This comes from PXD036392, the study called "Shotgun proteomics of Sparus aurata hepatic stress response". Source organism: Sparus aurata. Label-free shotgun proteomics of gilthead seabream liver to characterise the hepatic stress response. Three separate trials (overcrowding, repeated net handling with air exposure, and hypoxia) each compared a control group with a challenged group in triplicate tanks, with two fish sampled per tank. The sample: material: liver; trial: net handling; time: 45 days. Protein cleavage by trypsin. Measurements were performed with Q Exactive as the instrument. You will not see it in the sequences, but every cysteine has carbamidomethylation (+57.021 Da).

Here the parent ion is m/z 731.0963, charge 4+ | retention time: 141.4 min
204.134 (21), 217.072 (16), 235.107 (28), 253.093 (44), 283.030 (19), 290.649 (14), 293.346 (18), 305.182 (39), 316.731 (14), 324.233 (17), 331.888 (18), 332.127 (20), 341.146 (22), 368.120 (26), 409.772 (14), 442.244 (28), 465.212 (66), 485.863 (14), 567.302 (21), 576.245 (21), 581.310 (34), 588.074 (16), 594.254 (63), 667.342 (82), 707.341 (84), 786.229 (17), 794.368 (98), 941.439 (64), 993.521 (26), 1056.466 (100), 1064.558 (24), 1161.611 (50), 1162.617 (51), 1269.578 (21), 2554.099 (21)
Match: DHDKPISQVLAEMTSGGVDFSLECTGK (99%)
Mods: only the fixed ones
Theoretical neutral mass: 2920.3583 Da
Cleavages seen: 13 of 26
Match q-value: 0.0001
Protein match: Alcohol dehydrogenase 1-like (LOC115566408, A0A671WYC0)
Species: Sparus aurata
Observed mass: 2920.356 Da
Residues the ladder does not order: D1-H2, K4-L10, A11-E12, M13-S15, G16-V18, G26-K27
Fragment annotation:
y2	204.134
internal FS	235.107
b2	253.093
y3	305.182
internal AEM	332.127
b3	368.120
y4	465.212
b10^2	567.302
b5-17	576.245
y5	594.254
b12^2	667.342
y6	707.341
y7	794.368
y8	941.439
y9	1056.466
y12	1269.578